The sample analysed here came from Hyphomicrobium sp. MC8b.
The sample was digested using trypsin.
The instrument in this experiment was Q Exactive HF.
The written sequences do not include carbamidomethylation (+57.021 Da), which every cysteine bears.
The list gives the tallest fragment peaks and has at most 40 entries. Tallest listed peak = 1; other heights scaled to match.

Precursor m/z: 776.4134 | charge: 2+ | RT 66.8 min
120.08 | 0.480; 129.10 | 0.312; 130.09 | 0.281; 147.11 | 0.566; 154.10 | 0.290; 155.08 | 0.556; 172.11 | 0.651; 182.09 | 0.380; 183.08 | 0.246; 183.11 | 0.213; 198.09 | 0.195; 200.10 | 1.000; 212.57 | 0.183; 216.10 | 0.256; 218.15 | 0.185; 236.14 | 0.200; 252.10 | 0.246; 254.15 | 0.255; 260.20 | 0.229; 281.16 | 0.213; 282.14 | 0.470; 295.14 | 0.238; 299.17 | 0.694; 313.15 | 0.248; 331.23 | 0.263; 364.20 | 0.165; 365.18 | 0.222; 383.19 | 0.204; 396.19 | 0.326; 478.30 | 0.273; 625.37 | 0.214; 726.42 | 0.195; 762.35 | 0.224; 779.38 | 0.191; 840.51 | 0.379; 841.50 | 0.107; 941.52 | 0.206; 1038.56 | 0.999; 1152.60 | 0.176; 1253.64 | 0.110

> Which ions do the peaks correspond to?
{"147.11": "y1", "260.20": "y2", "331.23": "y3", "478.30": "y4", "625.37": "y5", "726.42": "y6", "941.52": "y8", "1038.56": "y9", "1152.60": "y10", "1253.64": "y11", "200.10": "b2", "299.17": "b3", "129.10": "y1-H2O", "130.09": "y1-NH3", "182.09": "b2-H2O", "183.08": "b2-NH3", "281.16": "b3-H2O", "282.14": "b3-NH3", "383.19": "b4-NH3", "172.11": "a2", "198.09": "int TN-H2O", "216.10": "int TN", "295.14": "int TNP-H2O", "313.15": "int TNP", "120.08": "immonium F"}

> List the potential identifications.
{"QAVTNPTNTFFAIK": 0.99}

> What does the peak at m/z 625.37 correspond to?
Ion y5 is the peak at m/z 625.37: the last 5 residues (FFAIK), charge 1+.

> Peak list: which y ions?
y1, y2, y3, y4, y5, y6, y8, y9, y10 and y11.

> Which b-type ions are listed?
b2 and b3.